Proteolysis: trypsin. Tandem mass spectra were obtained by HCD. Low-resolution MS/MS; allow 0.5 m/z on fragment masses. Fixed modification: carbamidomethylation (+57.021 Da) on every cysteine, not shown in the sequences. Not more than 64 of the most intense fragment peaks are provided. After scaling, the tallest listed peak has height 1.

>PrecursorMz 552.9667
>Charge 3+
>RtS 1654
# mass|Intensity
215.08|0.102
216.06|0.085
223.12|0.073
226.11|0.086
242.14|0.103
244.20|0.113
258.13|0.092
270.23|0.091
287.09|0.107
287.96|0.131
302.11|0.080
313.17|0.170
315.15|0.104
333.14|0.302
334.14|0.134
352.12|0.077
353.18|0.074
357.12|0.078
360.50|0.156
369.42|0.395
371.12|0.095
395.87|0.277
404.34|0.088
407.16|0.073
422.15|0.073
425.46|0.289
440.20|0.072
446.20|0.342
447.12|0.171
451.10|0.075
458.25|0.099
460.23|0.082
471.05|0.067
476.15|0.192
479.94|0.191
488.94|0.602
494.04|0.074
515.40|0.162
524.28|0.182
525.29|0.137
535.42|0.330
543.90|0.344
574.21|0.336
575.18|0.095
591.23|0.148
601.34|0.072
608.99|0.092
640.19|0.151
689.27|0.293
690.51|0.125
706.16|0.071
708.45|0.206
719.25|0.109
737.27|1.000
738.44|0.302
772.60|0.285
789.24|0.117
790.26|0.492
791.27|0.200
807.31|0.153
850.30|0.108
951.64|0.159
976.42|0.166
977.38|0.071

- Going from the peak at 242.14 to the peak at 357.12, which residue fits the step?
  It works out to 114.98, which fits aspartate (D) (residue mass 115.03).

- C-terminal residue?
  K = lysine.

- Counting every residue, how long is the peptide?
  14 amino acid residues.

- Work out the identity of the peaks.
  y3 at 425.46; y6 at 737.27; y6 2+ at 369.42; y8 at 951.64; y10 2+ at 601.34; y12 2+ at 708.45; y13 2+ at 772.60; b2 at 242.14; b3 at 357.12; b7 2+ at 404.34; y2-H2O at 244.20; y3-H2O at 407.16; b10-H2O 2+ at 543.90; a5 or y13 3+ at 515.40; y6 13C at 738.44

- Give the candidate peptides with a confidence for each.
  #1 IKDVSYTLPSKYDK [0.99]

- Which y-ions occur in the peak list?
  y3, y6, y8, y10, y12 and y13.

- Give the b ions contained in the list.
  b2, b3 and b7.